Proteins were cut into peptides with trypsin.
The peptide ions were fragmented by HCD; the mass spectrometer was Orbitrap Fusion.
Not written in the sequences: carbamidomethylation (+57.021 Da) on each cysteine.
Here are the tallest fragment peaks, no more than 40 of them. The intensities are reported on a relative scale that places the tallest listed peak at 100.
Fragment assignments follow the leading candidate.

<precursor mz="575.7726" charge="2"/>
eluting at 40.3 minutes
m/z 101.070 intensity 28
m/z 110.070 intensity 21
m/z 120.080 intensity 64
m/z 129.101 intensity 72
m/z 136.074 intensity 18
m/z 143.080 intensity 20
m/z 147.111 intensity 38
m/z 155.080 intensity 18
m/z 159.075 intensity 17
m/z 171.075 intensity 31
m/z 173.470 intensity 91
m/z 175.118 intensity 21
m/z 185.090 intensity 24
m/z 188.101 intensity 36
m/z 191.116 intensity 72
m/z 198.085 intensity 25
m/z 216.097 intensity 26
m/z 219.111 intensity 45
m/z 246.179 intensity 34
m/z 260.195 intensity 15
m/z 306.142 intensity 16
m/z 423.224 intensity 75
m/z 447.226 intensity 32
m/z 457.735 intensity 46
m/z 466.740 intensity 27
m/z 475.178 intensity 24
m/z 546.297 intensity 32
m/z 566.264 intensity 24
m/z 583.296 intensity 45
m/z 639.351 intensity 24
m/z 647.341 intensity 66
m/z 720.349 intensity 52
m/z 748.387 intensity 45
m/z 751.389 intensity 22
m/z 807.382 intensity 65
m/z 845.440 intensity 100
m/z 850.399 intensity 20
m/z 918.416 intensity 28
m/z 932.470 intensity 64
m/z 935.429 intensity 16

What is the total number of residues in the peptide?
Length: 10 residues.

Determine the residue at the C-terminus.
It is lysine (K).

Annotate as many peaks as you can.
129.101 = y(1)-H2O, 807.382 = y(7), 120.080 = imm F, 720.349 = y(6), 147.111 = y(1), 188.101 = a(2), 246.179 = y(2), 101.070 = imm Q, 918.416 = y(8)-NH3, 216.097 = b(2), 198.085 = b(2)-H2O, 475.178 = PDFD internal

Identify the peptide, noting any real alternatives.
NTQSPDFDVK
Confidence: almost certain
Could also be: n/a
Probably co-isolated: AFSPTTVNTGR (2+), giving 175.118 = y(1), 219.111 = b(2), 306.142 = b(3), 447.226 = y(4), 546.297 = y(5), 647.341 = y(6), 748.387 = y(7), 845.440 = y(8), 932.470 = y(9)